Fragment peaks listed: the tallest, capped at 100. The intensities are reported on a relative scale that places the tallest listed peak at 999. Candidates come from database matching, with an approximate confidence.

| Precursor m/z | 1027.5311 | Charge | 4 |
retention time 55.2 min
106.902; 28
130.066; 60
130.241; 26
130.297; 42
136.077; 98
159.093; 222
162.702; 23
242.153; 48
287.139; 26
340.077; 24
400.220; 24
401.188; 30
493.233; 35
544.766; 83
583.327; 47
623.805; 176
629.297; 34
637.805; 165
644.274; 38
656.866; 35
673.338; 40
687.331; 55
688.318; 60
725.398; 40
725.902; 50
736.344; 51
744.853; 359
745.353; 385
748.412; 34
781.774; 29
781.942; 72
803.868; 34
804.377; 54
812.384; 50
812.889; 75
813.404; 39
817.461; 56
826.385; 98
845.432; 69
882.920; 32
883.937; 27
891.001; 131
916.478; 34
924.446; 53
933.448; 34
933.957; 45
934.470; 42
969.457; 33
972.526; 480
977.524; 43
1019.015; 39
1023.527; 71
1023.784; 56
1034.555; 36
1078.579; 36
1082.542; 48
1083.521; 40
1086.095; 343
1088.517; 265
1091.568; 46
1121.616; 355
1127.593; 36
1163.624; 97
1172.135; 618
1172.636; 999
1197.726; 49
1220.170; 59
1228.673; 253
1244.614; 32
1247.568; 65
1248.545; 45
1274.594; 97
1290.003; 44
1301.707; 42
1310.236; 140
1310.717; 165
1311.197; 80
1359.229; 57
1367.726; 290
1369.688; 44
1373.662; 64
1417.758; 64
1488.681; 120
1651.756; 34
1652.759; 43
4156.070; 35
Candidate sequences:
- IQGQRFDAGDWVDYLTANIYFALHDEVLRESLVPR (almost certain, 99%)
Bond coverage: 19 of 34
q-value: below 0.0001
Protein match: UTP--glucose-1-phosphate uridylyltransferase (galU, A0A4P6HL27)
Residues: 247-281
Order taken from the database: I1-Q2, G3-R5, F6-D7, G9-D10, N18-I19, E26-R35
Matched peaks: 136.08 imm. Y; 159.09 imm. W; 242.15 b(2); 287.14 TAN internal; 400.22 LTAN internal; 401.19 DWV internal; 493.23 DYLT internal; 544.77 b(10) 2+; 583.33 b(5); 629.30 b(11)-NH3 2+; 637.81 b(11) 2+; 656.87 y(11) 2+; 687.33 b(12) 2+; 725.40 y(12) 2+; 725.90 y(12) 2+ isotope; 736.34 b(13)-NH3 2+; 744.85 b(13) 2+; 745.35 b(13) 2+ isotope; 781.77 y(20) 3+; 781.94 y(13) 2+; 817.46 y(14) 2+; 826.39 b(14) 2+; 845.43 b(7); 882.92 b(15) 2+; 891.00 y(15) 2+; 916.48 b(8); 924.45 b(16)-H2O 2+; 933.45 b(16) 2+; 933.96 b(16) 2+ isotope; 972.53 y(16) 2+; 1082.54 b(19) 2+; 1086.10 y(18) 2+; 1088.52 b(10); 1121.62 y(19) 2+; 1163.62 y(20)-NH3 2+; 1172.14 y(20) 2+; 1172.64 y(20) 2+ isotope; 1197.73 y(10); 1220.17 y(21)-NH3 2+; 1228.67 y(21) 2+; 1274.59 b(11); 1301.71 y(22)-NH3 2+; 1359.23 y(23)-NH3 2+; 1367.73 y(23) 2+; 1373.66 b(12); 1488.68 b(13); 1651.76 b(14); 1652.76 b(14) isotope

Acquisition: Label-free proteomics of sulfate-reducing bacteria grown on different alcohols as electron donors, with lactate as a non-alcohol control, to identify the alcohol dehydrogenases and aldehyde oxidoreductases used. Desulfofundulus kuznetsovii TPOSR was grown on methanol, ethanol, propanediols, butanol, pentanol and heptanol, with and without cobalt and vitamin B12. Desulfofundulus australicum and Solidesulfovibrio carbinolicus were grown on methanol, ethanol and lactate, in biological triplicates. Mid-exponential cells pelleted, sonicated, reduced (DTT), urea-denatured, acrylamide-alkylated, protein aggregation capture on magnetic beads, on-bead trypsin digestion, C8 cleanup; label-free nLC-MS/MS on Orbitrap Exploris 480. Sample details: material: cells; genotype: wild type; treatment: electron donor: ethanol; dose: 20 mM; medium: sulfate basal medium with cobalt and vitamin B12; time: mid-exponential phase. The digesting enzyme was trypsin. Fragmentation was carried out by HCD, with Orbitrap Exploris 480 as the instrument.